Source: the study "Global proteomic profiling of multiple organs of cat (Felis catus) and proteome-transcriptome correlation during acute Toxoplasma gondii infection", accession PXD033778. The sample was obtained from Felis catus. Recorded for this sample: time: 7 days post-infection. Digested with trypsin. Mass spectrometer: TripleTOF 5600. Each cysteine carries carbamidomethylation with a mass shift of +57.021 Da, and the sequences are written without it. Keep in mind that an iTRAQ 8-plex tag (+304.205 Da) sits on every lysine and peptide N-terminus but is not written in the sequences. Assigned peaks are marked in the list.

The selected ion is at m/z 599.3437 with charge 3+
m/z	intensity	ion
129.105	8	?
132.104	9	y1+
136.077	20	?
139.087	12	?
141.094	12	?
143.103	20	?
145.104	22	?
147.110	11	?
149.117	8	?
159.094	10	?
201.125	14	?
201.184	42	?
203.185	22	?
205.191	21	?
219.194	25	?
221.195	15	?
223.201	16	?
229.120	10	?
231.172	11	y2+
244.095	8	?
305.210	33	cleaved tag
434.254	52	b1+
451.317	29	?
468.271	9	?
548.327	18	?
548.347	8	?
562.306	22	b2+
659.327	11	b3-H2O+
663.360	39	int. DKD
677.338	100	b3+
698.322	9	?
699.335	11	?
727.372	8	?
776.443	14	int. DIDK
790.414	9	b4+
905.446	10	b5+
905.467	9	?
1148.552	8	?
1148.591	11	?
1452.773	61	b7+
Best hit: EQDIDKDLVI
Confidence in the match: 0.99
Mods: only the fixed ones; Elemental formula: C65[13C]14H134N18[15N]2O26; Precursor error: -5.3 ppm; Share of listed intensity explained: 47%; Bond coverage: 8 of 9; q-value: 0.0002; Species: Felis catus